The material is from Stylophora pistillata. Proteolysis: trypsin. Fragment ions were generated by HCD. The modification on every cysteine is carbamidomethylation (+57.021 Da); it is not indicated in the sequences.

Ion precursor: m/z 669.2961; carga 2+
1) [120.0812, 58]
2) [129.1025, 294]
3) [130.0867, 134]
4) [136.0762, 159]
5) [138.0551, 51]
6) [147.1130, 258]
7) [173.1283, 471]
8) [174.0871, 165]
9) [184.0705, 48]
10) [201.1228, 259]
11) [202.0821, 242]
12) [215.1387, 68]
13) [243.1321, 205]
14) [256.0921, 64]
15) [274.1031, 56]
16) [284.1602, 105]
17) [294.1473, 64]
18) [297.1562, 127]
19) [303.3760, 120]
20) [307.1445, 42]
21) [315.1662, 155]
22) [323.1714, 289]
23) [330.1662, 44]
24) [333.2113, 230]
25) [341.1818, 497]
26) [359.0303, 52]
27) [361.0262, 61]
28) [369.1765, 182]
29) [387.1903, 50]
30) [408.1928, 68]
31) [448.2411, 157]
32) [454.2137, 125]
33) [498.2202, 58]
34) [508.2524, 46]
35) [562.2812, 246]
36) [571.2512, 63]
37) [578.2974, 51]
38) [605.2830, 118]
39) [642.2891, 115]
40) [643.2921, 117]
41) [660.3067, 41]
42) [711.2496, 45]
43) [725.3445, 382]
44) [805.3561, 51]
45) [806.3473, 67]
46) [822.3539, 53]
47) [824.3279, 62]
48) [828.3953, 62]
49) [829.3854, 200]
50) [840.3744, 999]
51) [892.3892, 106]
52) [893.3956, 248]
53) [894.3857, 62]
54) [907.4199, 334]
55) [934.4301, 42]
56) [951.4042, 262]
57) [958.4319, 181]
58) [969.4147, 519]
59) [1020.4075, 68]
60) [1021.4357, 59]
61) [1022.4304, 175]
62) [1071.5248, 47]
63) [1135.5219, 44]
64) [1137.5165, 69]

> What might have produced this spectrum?
[Gln->pyro-Glu]-QGSLEDYNDSVK
Posterior probability: 99%

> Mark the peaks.
y7: 840.3744
y8: 969.4147
a4: 341.1818
y6: 725.3445
y1-H2O: 129.1025
y8-H2O: 951.4042
y1: 147.1130
y5: 562.2812
y3: 333.2113
b4: 369.1765
imm(Y): 136.0762
y4: 448.2411
y1-NH3: 130.0867
b3: 256.0921
b5: 498.2202
y7-H2O: 822.3539
int GSLE: 387.1903
int SLE: 330.1662
Likely interfering peptide: NSLESYAYNM[Oxidation]K, charge 2, m/z 668.30; its peaks: b2 202.0821, y2 294.1473, b3 315.1662, y3 408.1928, y4 571.2512, y5 642.2891, y6 805.3561, y7 892.3892